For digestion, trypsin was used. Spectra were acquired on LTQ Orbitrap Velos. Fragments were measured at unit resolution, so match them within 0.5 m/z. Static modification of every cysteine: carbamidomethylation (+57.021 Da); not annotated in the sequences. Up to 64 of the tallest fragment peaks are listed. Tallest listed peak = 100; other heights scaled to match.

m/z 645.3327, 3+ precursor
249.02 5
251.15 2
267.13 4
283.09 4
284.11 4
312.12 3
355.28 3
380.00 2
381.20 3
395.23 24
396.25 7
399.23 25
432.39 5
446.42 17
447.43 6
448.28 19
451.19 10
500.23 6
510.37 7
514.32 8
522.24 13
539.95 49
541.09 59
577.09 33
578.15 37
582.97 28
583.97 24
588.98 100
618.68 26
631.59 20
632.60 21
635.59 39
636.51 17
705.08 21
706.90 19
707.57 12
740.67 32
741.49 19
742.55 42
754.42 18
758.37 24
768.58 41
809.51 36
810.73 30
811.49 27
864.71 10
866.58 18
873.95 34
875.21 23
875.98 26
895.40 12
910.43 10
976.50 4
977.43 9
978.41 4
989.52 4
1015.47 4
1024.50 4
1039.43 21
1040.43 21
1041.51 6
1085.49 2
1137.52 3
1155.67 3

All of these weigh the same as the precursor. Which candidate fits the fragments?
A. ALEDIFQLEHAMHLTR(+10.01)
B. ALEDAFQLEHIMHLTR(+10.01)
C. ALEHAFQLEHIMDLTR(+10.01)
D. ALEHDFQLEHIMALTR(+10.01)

Answer: C

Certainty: 99%
Annotated peaks: 588.98 b10++, 541.09 y13+++, 742.55 y12++, 768.58 b13++, 399.23 y3, 758.37 y6, 875.21 y14++ or b15++, 1039.43 b9, 706.90 y11++, 448.28 y7++, 866.58 b15-H2O++ or y14-H2O++, 522.24 b5, 895.40 y7, 910.43 b8, 451.19 b4, 514.32 y4, 1024.50 y8, 381.20 y3-H2O, 1137.52 y9